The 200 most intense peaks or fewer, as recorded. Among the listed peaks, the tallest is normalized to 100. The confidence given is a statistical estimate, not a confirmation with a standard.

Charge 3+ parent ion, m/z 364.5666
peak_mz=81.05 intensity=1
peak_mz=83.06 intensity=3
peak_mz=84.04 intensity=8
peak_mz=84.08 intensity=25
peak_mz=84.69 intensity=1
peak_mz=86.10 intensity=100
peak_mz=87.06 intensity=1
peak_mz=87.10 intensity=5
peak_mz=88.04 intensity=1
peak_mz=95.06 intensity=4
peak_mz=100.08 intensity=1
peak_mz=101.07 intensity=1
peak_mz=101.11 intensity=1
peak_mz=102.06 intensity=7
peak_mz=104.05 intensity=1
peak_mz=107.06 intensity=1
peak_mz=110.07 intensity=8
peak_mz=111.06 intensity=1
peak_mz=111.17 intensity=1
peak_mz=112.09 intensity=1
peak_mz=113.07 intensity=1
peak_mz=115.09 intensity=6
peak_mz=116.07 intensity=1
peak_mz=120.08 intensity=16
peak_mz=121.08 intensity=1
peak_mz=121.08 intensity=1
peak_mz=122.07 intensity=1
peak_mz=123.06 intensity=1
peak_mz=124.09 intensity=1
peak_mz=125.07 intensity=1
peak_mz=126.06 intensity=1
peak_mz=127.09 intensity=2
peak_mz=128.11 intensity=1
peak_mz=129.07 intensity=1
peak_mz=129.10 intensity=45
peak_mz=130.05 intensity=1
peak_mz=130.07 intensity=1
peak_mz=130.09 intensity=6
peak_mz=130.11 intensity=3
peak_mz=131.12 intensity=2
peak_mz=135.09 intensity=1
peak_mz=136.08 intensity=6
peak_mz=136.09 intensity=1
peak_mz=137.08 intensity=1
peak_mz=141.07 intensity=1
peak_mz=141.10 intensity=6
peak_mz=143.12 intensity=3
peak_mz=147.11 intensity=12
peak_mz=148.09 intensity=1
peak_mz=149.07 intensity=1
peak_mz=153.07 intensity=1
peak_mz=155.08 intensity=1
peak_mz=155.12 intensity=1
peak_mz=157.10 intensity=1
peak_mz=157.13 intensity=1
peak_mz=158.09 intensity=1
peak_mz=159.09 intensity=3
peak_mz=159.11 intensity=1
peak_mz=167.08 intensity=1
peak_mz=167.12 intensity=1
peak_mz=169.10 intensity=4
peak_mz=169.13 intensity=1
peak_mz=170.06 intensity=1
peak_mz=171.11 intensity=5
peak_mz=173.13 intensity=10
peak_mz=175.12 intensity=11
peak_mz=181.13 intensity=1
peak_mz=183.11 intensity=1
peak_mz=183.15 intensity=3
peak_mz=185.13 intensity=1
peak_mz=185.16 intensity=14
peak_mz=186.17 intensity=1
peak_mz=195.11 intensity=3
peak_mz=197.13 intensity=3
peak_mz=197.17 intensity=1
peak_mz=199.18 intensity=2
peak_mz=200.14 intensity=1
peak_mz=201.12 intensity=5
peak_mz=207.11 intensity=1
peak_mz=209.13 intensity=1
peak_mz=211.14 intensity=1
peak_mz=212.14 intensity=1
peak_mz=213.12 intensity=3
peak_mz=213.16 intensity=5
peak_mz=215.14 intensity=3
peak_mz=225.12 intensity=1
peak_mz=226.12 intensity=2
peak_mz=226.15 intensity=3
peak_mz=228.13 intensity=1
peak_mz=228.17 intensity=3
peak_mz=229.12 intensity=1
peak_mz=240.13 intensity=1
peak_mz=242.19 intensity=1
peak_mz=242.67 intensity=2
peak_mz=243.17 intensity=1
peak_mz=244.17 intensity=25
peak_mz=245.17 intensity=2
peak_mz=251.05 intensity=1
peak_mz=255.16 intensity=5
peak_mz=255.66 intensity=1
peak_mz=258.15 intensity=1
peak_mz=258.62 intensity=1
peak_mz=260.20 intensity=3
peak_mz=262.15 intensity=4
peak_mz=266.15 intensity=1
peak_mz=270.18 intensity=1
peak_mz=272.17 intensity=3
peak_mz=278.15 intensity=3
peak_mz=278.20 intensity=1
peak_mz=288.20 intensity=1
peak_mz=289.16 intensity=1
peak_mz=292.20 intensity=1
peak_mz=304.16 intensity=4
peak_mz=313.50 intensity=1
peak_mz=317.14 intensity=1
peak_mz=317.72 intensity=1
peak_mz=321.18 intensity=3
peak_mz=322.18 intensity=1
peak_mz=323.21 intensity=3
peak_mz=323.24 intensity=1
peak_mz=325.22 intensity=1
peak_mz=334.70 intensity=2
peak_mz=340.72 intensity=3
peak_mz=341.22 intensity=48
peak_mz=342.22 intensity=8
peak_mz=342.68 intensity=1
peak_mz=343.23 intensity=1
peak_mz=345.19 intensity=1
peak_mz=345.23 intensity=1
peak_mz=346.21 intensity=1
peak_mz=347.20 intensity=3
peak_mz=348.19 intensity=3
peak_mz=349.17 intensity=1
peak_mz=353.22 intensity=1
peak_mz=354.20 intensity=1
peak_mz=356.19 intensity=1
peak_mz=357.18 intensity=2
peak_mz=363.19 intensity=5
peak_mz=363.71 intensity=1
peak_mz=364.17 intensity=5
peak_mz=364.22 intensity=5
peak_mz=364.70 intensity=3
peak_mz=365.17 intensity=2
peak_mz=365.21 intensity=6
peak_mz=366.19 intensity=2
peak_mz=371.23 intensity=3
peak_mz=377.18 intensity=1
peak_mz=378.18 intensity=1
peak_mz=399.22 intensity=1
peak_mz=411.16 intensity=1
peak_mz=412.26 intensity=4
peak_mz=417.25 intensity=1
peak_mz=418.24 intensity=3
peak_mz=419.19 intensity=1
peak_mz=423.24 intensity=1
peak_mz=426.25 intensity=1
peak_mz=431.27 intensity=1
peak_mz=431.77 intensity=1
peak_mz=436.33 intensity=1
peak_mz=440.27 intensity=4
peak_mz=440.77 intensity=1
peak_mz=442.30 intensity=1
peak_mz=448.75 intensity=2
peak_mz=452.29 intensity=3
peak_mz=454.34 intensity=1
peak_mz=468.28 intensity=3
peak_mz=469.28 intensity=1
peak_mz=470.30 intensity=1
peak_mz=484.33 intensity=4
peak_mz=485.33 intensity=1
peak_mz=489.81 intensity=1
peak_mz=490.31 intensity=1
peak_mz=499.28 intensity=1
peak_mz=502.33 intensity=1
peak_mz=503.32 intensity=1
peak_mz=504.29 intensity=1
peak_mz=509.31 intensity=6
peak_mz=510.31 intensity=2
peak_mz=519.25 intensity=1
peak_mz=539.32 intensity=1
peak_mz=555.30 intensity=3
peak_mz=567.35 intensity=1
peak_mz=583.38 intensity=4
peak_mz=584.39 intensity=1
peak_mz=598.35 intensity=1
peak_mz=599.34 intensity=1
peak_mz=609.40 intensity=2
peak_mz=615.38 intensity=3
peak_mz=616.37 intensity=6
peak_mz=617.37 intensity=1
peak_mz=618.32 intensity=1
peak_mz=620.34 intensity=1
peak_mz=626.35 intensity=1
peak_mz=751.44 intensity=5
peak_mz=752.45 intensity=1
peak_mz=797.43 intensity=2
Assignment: LVKLEPAPPK
Match probability: 99%
Alternatives: n/a
Molecular formula: C52H90N12O13
Precursor neutral mass: 1090.678 Da
Residues whose order the peaks leave open: none
Fragment matches: 86.10 L/I immonium; 341.22 y3; 129.10 y1-H2O; 84.08 K-NH3 immonium; 244.17 y2; 185.16 a2; 147.11 y1; 84.04 E-H2O immonium; 342.22 y3 iso1; 102.06 E immonium; 130.09 y1-NH3; 141.10 internal-PA-CO; 509.31 y5; 255.16 y5++; 751.44 y7; 171.11 y3++; 213.16 b2; 87.10 L/I immonium iso1; 169.10 internal-PA; 583.38 b5; 440.27 y8++; 412.26 y4; 226.15 y2-H2O; 195.11 internal-PP; 371.23 internal-KLE; 340.72 b6++; 468.28 internal-KLEP; 228.17 internal-VK; 323.21 y3-H2O; 245.17 y2 iso1; 510.31 y5 iso1; 323.24 b3-H2O; 454.34 b4; 353.22 internal-KLE-H2O; 584.39 b5 iso1; 490.31 y9++ iso1; 186.17 a2 iso1; 489.81 y9++; 752.45 y7 iso1; 470.30 internal-VKLE; 440.77 y8++ iso1; 101.11 K immonium; 469.28 internal-KLEP iso1; 431.27 y8-H2O++; 436.33 b4-H2O; 292.20 b5++; 620.34 y6-H2O; 431.77 y8-H2O++ iso1; 266.15 internal-PAP; 255.66 y5++ iso1; 167.12 internal-PP-CO; 242.19 internal-KL

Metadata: The study covers Homo sapiens and Mus musculus. The sample: strain: hiPSC-derived induced neurons; material: induced neurons; time: 3 weeks; extract: postsynaptic density fraction. The digesting enzyme was trypsin. Instrument: Q Exactive; fragmentation: HCD.